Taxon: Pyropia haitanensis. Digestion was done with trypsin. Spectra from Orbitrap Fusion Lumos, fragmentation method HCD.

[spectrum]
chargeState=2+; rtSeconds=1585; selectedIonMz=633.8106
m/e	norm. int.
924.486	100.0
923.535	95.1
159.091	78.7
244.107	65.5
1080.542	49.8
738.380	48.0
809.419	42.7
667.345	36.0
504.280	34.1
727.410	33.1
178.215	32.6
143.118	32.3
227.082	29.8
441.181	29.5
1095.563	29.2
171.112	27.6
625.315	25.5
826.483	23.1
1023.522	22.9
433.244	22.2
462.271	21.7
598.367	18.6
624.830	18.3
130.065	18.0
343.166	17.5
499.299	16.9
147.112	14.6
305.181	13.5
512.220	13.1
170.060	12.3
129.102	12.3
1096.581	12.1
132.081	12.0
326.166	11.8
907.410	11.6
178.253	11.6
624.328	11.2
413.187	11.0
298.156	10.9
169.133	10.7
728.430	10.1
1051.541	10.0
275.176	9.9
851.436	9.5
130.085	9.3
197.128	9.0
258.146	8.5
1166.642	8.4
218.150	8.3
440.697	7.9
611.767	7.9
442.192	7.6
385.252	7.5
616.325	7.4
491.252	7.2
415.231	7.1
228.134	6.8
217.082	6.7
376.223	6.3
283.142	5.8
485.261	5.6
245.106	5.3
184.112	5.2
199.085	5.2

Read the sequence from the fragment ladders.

Precursor (2+) at m/z 633.8106: neutral mass 1265.607 Da.

y series, read from the C-terminus, beginning at water plus a proton (19.018):
y1 147.112: +128.094 = K
y2 275.176: +128.064 = Q
y3 376.223: +101.047 = T
y4 433.244: +57.021 = G
y5 504.280: +71.036 = A
y6 667.345: +163.065 = Y
y7 738.380: +71.035 = A
y8 809.419: +71.039 = A
y10 1023.522: +214.103 = possibly D + V (order not shown)
y11 1080.542: +57.020 = G
Step from the last y ion to MH+: 186.07 = W

Partial sequence: WG[214.103]AAYAGTQK.

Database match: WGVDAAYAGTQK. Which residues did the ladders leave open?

214.103: VD, 214.095 by calculation
Calculated mass 1265.604 Da; observed 1265.607 Da.

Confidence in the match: 99%
Assignments: y1 at 147.112; y2 at 275.176; y3 at 376.223; y4 at 433.244; y5 at 504.280; y6 at 667.345; y7 at 738.380; y8 at 809.419; y10 at 1023.522; y11 at 1080.542; b2 at 244.107; y1-H2O at 129.102; y1-NH3 at 130.085; y2-NH3 at 258.146; y4-H2O at 415.231; y9-NH3 at 907.410; internal GVDA at 343.166; imm(W) at 159.091